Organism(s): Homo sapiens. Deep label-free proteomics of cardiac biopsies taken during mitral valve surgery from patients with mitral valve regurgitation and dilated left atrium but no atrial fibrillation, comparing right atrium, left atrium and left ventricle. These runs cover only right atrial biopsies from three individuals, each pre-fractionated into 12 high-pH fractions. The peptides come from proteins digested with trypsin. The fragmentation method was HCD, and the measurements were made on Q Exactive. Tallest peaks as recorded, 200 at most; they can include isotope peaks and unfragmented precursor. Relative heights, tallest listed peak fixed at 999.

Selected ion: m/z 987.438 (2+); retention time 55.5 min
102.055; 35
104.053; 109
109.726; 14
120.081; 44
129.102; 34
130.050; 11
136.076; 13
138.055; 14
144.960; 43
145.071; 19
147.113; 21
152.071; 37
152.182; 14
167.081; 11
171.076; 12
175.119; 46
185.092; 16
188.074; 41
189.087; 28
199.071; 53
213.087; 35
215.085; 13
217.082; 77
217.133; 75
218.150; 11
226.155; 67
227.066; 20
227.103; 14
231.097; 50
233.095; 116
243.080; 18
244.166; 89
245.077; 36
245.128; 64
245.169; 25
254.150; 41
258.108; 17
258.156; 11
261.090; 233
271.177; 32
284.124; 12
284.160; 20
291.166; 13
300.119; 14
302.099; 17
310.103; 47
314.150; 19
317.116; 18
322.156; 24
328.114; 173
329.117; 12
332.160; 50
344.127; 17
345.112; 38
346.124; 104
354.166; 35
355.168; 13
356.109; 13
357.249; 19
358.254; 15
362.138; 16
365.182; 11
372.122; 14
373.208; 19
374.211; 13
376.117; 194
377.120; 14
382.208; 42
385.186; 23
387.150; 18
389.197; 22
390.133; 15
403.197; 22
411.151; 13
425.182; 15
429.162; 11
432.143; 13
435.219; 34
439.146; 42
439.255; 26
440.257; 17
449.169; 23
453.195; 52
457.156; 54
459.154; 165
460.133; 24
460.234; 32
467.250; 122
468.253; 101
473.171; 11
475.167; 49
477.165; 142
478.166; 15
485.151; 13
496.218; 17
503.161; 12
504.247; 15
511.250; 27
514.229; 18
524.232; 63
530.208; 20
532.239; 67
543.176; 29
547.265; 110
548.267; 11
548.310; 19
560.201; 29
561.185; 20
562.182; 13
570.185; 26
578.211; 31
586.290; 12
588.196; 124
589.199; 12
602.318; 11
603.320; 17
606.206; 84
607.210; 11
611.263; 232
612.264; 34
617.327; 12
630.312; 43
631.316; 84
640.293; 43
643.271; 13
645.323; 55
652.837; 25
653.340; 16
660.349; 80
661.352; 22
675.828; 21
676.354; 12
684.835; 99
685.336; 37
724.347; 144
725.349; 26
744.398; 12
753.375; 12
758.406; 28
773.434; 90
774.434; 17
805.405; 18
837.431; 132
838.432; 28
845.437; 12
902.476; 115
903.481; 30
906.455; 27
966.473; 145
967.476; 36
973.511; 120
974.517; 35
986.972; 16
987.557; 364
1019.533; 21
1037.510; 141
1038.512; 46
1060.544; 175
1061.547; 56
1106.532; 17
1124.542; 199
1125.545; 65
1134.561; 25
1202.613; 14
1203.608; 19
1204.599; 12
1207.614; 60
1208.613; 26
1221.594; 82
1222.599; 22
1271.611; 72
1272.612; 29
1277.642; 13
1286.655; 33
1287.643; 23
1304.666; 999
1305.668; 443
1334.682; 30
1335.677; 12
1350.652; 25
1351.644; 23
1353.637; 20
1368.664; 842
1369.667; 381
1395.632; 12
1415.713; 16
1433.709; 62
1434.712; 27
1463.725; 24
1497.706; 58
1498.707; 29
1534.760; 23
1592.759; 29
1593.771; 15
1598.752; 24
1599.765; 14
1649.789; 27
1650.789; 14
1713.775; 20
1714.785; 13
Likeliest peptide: MEDTEPFSAELLSAMM[+15.9949]R
ID confidence: 85%
Also possible: MEDTEPFSAELLSAM[+15.9949]MR, 10%
The fragments leave the site open.
Molecular formula: C82H132N20O30S3; Explained intensity: 73%; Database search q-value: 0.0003; Protein's organism: Homo sapiens; Observed mass: 1972.861 Da
Peak assignments under the best match:
immonium E	102.055
immonium M	104.053
immonium F	120.081
y(1)	175.119
DT-CO internal	189.087
DT-H2O internal	199.071
TE-H2O internal	213.087
DT internal	217.082
PF-CO internal	217.133
ED-H2O internal	227.066
EP internal	227.103
TE internal	231.097
a(2)	233.095
b(2)-H2O	243.080
ED internal	245.077
PF internal	245.128
y(2)-CH4SO	258.156
b(2)	261.090
PFS-H2O internal	314.150
y(2)	322.156
EDT-H2O internal	328.114
EDT-H2O internal+i	329.117
PFS internal	332.160
EDT internal	346.124
b(3)	376.117
b(3)+i	377.120
y(3)-CH4SO	389.197
PFSA internal	403.197
a(4)	449.169
y(3)	453.195
b(4)-H2O	459.154
y(4)-CH4SO	460.234
EDTE internal	475.167
b(4)	477.165
b(4)+i	478.166
y(4)	524.232
PFSAE internal	532.239
y(5)-CH4SO	547.265
y(5)-CH4SO+i	548.267
a(5)	578.211
b(5)-H2O	588.196
b(5)-H2O+i	589.199
b(5)	606.206
b(5)+i	607.210
y(5)	611.263
y(5)+i	612.264
PFSAEL internal	645.323
y(12)-CH4SO²⁺	652.837
y(12)-CH4SO²⁺+i	653.340
y(6)-CH4SO	660.349
y(6)-CH4SO+i	661.352
y(12)-H2O²⁺	675.828
y(12)²⁺	684.835
y(12)²⁺+i	685.336
y(6)	724.347
y(6)+i	725.349
y(7)-CH4SO	773.434
y(7)-CH4SO+i	774.434
y(7)	837.431
y(7)+i	838.432
y(8)-CH4SO	902.476
y(8)-CH4SO+i	903.481
y(8)	966.473
y(8)+i	967.476
y(9)-CH4SO	973.511
y(9)-CH4SO+i	974.517
y(9)	1037.510
y(9)+i	1038.512
y(10)-CH4SO	1060.544
y(10)-CH4SO+i	1061.547
y(10)-H2O	1106.532
y(10)	1124.542
y(10)+i	1125.545
y(11)-CH4SO	1207.614
y(11)-CH4SO+i	1208.613
y(11)	1271.611
y(11)+i	1272.612
y(12)-CH4SO	1304.666
y(12)-CH4SO+i	1305.668
y(12)-H2O	1350.652
y(12)-H2O+i	1351.644
y(12)	1368.664
y(12)+i	1369.667
y(13)-CH4SO	1433.709
y(13)-CH4SO+i	1434.712
y(13)	1497.706
y(13)+i	1498.707
y(14)-CH4SO	1534.760
y(14)	1598.752
y(14)+i	1599.765
y(15)-CH4SO	1649.789
y(15)-CH4SO+i	1650.789
y(15)	1713.775
y(15)+i	1714.785